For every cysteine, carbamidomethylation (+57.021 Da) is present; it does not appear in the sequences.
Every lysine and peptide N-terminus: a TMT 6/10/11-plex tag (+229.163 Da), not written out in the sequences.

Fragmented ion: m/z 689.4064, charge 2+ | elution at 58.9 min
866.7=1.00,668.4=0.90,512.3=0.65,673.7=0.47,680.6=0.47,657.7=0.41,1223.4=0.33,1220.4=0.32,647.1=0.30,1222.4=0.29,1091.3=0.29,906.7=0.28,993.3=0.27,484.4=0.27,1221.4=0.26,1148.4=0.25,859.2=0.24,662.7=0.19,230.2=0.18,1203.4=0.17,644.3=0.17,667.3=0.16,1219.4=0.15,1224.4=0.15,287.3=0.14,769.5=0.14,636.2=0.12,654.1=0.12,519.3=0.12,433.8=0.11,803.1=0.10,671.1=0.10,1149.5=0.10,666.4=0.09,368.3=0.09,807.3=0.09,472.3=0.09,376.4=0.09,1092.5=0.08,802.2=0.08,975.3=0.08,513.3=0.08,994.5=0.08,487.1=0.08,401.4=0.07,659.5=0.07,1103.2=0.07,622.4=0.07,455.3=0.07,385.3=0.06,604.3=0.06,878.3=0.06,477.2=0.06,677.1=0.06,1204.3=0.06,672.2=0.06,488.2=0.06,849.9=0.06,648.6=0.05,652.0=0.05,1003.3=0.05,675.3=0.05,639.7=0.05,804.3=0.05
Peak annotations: b1 at 287.3; y3-NH3 at 368.3; y7-H2O++ at 376.4; y3 at 385.3; y8++ at 433.8; y4-NH3 at 455.3; y4 at 472.3; a3 at 484.4; b3 at 512.3; b3 iso1 at 513.3; p-H2O++ at 680.6; y7 at 769.5; b6 at 807.3; y8 at 866.7; b7 at 906.7
ID: GPQPPTVSPIR
Match confidence: almost certain
Other possibilities: none
Mods: only the fixed ones; Elemental formula: C59[13C]4H105N16[15N]O17; Precursor error: +0.3 ppm; Matched intensity: 32%; Cleavages seen: 6 of 10; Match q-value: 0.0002

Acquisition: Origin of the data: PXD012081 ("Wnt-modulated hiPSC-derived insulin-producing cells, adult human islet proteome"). The sample derives from Homo sapiens. Sample details: run type: fraction series; material: hiPSC-derived pancreatic endocrine cells and adult pancreatic islets (mixed in TMT pool); extract: basic pH reversed-phase peptide fraction. Protease used: trypsin. How were the spectra acquired? On Orbitrap Fusion, using CID. Fragments were measured at unit resolution, so match them within 0.5 m/z.